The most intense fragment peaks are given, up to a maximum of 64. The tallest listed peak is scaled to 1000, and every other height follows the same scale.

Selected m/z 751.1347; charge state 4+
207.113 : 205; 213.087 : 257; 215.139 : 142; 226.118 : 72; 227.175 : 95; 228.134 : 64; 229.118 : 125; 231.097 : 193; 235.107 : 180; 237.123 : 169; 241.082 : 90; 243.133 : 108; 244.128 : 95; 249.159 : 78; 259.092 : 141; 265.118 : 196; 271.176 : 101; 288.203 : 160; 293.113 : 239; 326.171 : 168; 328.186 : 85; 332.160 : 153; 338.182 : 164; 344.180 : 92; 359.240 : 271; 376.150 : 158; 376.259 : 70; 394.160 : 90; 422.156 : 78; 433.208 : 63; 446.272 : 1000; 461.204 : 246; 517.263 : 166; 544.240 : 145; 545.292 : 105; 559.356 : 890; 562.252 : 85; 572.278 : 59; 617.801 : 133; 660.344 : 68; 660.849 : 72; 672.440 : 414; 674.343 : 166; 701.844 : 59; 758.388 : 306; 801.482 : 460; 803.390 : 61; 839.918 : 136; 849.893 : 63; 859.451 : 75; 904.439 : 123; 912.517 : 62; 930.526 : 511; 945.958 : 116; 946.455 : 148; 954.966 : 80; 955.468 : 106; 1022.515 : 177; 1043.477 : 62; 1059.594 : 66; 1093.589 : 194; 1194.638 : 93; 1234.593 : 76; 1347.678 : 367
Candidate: STDKIKADYPDIPAYETYEELLSAIR
P(correct): 0.99
Elemental formula: C135H209N31O46
Theoretical neutral mass: 3000.4968 Da
Matched intensity: 86%
Backbone bonds with an ion: 16 of 25
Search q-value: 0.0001
Source protein: phosphoserine phosphatase (thrH, C7GD59)
Organism: Roseburia intestinalis
Order not fixed by the main ion series: S1-I5, K6-D8, P10-D11, P13-A14, I25-R26
Peak identities:
- AY-CO internal, 207.113
- PD internal, 213.087
- EL-CO internal, 215.139
- LL internal, 227.175
- DI internal, 229.118
- ET internal, 231.097
- AY internal, 235.107
- TY-CO internal, 237.123
- EE-H2O internal, 241.082
- EL internal, 243.133
- DK internal, 244.128
- EE internal, 259.092
- TY internal, 265.118
- y(2)-NH3+, 271.176
- y(2)+, 288.203
- YE internal, 293.113
- PDI internal, 326.171
- PAY internal, 332.160
- y(3)+, 359.240
- DYP internal, 376.150
- YET internal, 394.160
- YEE internal, 422.156
- y(4)+, 446.272
- PAYE internal, 461.204
- b(5)+, 545.292
- y(5)+, 559.356
- PAYET internal, 562.252
- b(11)++, 617.801
- y(6)+, 672.440
- b(12)++, 674.343
- b(14)++, 758.388
- y(7)+, 801.482
- b(15)++, 839.918
- b(8)+, 859.451
- b(16)++, 904.439
- y(8)-H2O+, 912.517
- y(8)+, 930.526
- b(17)-H2O++, 945.958
- b(17)-NH3++, 946.455
- b(17)++, 954.966
- b(17)++ isotope, 955.468
- b(9)+, 1022.515
- y(9)+, 1093.589
- y(10)+, 1194.638
- b(11)+, 1234.593
- b(12)+, 1347.678

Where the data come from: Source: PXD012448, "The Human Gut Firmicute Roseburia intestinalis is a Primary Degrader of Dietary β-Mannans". Biological source: Roseburia intestinalis L1-82. Recorded for this sample: strain: L1-82; genome: PRJNA30005; medium: YCFA with 0.5% glucose; time: mid-exponential phase. Protease for the digest: trypsin. Which instrument and fragmentation? Q Exactive and HCD.